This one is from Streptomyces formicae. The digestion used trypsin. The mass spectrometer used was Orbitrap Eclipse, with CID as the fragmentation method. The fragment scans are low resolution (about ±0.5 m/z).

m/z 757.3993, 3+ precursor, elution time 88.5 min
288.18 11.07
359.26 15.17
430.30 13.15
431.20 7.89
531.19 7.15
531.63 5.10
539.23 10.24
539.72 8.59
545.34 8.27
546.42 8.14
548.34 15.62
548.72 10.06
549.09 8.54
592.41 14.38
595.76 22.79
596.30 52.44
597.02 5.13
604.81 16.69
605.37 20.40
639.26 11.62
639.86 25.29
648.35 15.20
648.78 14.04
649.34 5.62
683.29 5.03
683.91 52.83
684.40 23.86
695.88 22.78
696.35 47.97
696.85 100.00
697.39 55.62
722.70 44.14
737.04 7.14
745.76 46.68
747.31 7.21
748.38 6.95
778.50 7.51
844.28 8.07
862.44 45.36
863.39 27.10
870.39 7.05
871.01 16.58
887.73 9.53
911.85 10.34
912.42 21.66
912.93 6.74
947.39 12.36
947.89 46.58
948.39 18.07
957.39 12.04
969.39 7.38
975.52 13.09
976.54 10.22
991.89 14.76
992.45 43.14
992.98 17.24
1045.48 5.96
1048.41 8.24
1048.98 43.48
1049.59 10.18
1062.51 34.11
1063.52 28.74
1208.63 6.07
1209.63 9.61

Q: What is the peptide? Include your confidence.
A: [TMTpro]-STVWTDTLSLDDTTAALR
Reliability: 99%
Alternative assignments: none found

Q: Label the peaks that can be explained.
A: {"y2": 288.18, "y3": 359.26, "y4": 430.30, "y5": 531.19, "y10++": 531.63, "b3": 592.41, "y12++ or b9-H2O++": 639.26, "b9++": 648.35, "y13++": 696.85, "y7": 747.31, "b4": 778.50, "y8": 862.44, "y8 isotope": 863.39, "b13++": 870.39, "y9": 975.52, "b16++": 992.45, "y10-NH3": 1045.48, "b17++": 1048.98, "y10": 1062.51, "y10 isotope": 1063.52, "b8": 1208.63}

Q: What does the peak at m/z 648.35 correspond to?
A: At m/z 648.35: b9++, corresponding to the first 9 residues (STVWTDTLS), charge 2+.

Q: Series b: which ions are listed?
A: b3, b4, b8, b9, b13, b16 and b17.

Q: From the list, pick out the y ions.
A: y2, y3, y4, y5, y7, y8, y9, y10 and y13.

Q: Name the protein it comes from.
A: Peptidase C39-like domain-containing protein (KY5_1182c, A0A291Q361), residues 169 to 186.